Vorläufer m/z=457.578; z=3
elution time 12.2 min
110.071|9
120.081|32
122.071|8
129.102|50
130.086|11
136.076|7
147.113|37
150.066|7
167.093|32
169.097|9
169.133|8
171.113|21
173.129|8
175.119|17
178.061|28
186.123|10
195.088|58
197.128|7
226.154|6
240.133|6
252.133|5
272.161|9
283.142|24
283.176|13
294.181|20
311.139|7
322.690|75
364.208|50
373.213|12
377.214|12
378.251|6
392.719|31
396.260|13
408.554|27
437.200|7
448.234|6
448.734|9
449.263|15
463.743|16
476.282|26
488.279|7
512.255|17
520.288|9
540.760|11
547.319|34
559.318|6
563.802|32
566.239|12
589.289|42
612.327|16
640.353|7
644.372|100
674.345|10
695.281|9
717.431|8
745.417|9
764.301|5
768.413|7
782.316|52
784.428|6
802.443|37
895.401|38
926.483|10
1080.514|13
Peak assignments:
175.12	y1
512.26	y4
640.35	y5
768.41	y6
926.48	y8
463.74	y8 2+
520.29	y9 2+
563.80	y10 2+
612.33	y11 2+
408.55	y11 3+
110.07	imm. H
120.08	imm. F
Match: FPSISAQKEHAR, probable
Mods: none; Chemical formula: C60H95N19O18; Theoretical neutral mass: 1369.7102 Da; Explained intensity: 16%; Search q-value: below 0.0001; Source protein: Peptidase M20 (Amuc_1759, B2UMM1); Organism: Akkermansia muciniphila; Precursor neutral mass: 1369.712 Da; Residues the ladder does not order: S5-A6, E9-A11
Another precursor seems to contribute: IGTPAVTTR, 2+, precursor 458.27. Ions: b2 171.11, b3 272.16, y3 377.21, y4 476.28, y5 547.32, y6 644.37, y7 745.42, y8 802.44

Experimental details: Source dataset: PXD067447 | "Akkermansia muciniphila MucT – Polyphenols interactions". The analysed material came from Akkermansia muciniphila ATCC BAA-835. The sample: strain: MucT (ATCC BAA-835); material: cells; medium: basal medium; treatment: vehicle control; time: 21 h. Protein digestion was performed with trypsin. Acquisition details: instrument Orbitrap Exploris 480, fragmentation HCD.